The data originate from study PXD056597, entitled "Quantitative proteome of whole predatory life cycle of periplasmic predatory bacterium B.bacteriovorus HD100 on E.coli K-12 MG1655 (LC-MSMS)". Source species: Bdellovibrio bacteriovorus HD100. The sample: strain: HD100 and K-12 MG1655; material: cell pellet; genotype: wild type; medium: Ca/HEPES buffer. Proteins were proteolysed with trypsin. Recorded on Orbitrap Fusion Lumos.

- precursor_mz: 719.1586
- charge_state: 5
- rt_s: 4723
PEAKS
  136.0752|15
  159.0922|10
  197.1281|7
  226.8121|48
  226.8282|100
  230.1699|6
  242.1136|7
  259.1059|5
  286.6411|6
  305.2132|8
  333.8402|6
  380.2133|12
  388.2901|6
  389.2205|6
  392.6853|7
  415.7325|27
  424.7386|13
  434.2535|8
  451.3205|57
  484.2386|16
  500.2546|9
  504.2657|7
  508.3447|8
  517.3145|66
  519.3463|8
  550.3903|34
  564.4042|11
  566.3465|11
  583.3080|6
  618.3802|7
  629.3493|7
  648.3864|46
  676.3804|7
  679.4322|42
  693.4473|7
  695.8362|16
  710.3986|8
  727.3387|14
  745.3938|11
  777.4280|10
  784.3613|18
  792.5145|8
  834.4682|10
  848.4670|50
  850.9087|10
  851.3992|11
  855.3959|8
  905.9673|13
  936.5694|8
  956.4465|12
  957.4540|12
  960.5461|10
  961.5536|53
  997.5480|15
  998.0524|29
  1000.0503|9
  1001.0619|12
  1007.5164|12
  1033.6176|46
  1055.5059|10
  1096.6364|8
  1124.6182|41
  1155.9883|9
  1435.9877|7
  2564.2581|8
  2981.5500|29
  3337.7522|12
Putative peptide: [TMTpro]-TLEWQTASPPPHDNFSVEPVVTAGPYEYR 0.90
Elemental formula: C158[13C]7H240N38[15N]2O50 | Theoretical neutral mass: 3590.7643 Da | Bond coverage: 8 of 28 | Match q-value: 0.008 | Source protein: Cytochrome c oxidase subunit 1 (ctaD, Q6MR14) | Species: Bdellovibrio bacteriovorus | Residues whose order the peaks leave open: T1-L2, Q5-V20, P25-R29
Matched peaks: [(648.3864, "b_3"), (784.3613, "y_6"), (136.0752, "imm(Y)"), (727.3387, "y_5"), (957.4540, "y_8 13C"), (956.4465, "y_8"), (1055.5059, "y_9"), (834.4682, "b_4"), (159.0922, "imm(W)"), (855.3959, "y_7"), (305.2132, "cleaved tag"), (519.3463, "b_2"), (392.6853, "y_6++")]
Probably co-isolated: [TMTpro]-EIETALYPGSIEVK[TMTpro], 3+, precursor 719.75. Ions: y_1 451.3205, y_2 550.3903, b_3 676.3804, y_3 679.4322, b_4 777.4280, y_4 792.5145, b_5 848.4670, y_6 936.5694, b_6 961.5536, y_7 1033.6176, b_7 1124.6182